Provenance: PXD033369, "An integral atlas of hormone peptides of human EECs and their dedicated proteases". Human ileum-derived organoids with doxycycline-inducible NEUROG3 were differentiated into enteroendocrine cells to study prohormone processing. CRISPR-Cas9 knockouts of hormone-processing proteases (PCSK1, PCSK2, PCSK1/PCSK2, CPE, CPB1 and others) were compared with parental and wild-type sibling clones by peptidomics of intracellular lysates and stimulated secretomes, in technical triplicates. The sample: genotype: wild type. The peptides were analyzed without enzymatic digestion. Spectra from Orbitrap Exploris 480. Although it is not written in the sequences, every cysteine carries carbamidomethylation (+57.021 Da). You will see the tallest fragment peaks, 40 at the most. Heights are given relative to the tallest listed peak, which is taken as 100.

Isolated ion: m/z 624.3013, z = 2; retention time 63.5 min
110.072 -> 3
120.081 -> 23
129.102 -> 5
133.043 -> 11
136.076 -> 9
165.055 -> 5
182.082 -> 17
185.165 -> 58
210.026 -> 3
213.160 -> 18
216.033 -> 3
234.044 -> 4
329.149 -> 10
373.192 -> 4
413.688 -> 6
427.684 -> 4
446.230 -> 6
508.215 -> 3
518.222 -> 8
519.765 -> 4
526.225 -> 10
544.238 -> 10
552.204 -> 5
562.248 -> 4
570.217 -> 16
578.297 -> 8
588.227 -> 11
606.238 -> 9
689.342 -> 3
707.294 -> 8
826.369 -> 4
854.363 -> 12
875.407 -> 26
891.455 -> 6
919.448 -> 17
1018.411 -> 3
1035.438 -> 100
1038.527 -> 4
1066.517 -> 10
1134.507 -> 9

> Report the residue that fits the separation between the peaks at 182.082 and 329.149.
gap=147.067; residue=phenylalanine (F); residue mass=147.068

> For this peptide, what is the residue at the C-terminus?
That is tyrosine (Y).

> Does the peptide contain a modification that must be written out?
No, there is none to report.

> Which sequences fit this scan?
LVCGERGFFY (99%)

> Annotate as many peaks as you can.
120.081 Imm-F, 133.043 Imm-C(cam), 136.076 Imm-Y, 182.082 y(1), 185.165 a(2), 213.160 b(2), 329.149 y(2), 373.192 b(3), 518.222 y(8)(2+), 689.342 y(5), 875.407 y(7), 891.455 a(8), 919.448 b(8), 1018.411 y(8)-NH3, 1035.438 y(8), 1038.527 a(9), 1066.517 b(9), 1134.507 y(9)